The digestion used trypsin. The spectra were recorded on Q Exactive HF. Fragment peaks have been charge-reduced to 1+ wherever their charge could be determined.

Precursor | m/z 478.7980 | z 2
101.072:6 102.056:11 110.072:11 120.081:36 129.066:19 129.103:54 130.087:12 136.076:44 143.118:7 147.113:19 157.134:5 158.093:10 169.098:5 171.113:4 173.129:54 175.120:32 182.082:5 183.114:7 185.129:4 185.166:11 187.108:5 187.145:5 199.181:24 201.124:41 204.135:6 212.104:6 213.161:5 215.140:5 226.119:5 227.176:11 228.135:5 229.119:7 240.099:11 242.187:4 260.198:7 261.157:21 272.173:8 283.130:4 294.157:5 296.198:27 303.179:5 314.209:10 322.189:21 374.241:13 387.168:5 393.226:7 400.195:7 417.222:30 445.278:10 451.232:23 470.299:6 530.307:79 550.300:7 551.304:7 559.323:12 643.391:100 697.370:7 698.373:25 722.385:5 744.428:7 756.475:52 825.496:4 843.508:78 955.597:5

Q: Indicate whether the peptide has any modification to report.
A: No, none to report.

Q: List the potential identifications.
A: ISILINQR
Confidence: very high, 99%
Could also be: none in contention

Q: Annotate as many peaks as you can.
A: imm. Q at 101.072, y1-NH3 at 158.093, a2 at 173.129, y1 at 175.120, b2-H2O at 183.114, int IL-CO at 199.181, b2 at 201.124, int IL at 227.176, int IN at 228.135, b3-H2O at 296.198, y2 at 303.179, b3 at 314.209, y3-NH3 at 400.195, y3 at 417.222, y4 at 530.307, y5 at 643.391, y6 at 756.475, y7-H2O at 825.496, y7 at 843.508

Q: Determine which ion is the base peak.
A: Ion y5 is the peak at m/z 643.391: the last 5 residues (LINQR), charge 1+.

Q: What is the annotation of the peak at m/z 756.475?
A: For m/z 756.475, the assignment is y6: the last 6 residues (ILINQR), charge 1+.

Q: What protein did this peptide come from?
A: Testis-specific Y-encoded-like protein 2 (Tspyl2, Q7TQI8), residues 269 to 276.

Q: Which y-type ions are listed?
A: y1, y2, y3, y4, y5, y6 and y7.